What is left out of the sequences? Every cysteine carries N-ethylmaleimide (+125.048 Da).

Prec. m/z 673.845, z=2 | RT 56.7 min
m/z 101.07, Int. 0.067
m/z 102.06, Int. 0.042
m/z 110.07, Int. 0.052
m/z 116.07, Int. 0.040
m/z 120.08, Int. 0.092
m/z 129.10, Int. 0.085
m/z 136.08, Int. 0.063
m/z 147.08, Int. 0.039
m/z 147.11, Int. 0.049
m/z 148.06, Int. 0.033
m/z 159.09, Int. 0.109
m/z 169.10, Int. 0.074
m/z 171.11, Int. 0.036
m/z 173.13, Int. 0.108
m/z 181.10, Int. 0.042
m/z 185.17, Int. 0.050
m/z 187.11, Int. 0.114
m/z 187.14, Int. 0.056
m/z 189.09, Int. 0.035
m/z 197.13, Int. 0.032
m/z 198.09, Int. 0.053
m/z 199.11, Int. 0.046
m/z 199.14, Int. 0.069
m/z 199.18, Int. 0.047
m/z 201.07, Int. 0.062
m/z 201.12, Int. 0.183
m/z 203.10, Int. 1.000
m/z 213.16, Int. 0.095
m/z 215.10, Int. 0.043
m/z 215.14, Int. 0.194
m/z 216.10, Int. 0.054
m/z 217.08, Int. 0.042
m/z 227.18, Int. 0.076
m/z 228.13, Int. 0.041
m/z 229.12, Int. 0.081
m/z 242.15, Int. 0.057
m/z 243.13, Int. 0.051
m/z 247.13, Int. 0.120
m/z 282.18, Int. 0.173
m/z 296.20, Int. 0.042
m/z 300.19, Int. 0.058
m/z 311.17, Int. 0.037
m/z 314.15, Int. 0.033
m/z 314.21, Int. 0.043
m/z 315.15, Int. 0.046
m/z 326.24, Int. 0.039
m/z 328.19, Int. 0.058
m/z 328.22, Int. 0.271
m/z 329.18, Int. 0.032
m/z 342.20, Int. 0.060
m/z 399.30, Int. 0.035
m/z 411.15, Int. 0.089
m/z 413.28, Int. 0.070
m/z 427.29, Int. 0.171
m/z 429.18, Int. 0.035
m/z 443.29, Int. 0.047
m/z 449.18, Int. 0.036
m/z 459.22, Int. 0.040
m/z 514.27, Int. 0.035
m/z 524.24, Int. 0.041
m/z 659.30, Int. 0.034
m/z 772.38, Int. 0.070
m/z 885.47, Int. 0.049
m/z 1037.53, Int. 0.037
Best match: SEK[+114.0429]AEILQSLD (favoured, 80%) or something unlisted (outside chance, 20%)
Precursor neutral mass: 1345.675 Da
Interpreted peaks:
101.07,imm Q
102.06,imm E
189.09,a2
217.08,b2
229.12,y2-H2O
247.13,y2
459.22,b3
659.30,b5
772.38,b6
885.47,b7

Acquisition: The material is from Caenorhabditis elegans. Study of how proteasome loss changes ubiquitinated peptides in young adult Caenorhabditis elegans. Day-5 adult worms were fed control vector RNAi or rpn-6 RNAi, and diGly-modified peptides were enriched and quantified label-free. Experimental condition: material: whole worms; genotype: wild type; time: day 5 of adulthood; extract: diGly (K-ε-GG) peptide enrichment; treatment: vector RNAi (control). Digestion enzyme: trypsin. Fragmentation by HCD; spectra measured on Q Exactive HF.